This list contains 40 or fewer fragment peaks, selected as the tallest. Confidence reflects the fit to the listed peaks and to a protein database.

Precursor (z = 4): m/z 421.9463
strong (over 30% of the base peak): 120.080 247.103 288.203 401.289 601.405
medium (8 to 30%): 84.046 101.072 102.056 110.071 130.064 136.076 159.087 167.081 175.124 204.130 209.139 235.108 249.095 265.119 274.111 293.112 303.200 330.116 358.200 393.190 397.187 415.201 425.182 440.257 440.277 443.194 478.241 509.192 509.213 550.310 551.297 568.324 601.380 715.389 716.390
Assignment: EYFSWEGAFQHVGK, high
Modified residues: none
Calculated monoisotopic mass: 1683.7682 Da
Precursor mass error: -7.1 ppm
Share of listed intensity explained: 35%
Neutral mass: 1683.756 Da
Fragment ions: 120.080 = imm(F), 440.257 = y4, 551.297 = y5-NH3, 568.324 = y5, 303.200 = y3, 478.241 = y9-NH3 2+, 358.200 = y6 2+, 293.112 = b2, 101.072 = imm(Q), 265.119 = a2, 136.076 = imm(Y), 102.056 = a1, 715.389 = y6, 110.071 = imm(H)

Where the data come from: Origin (species): Homo sapiens. Recorded for this sample: material: induced pluripotent stem cells; strain: 32R1-P32. The peptides result from digestion with trypsin. The experiment used TripleTOF 5600 as its mass spectrometer.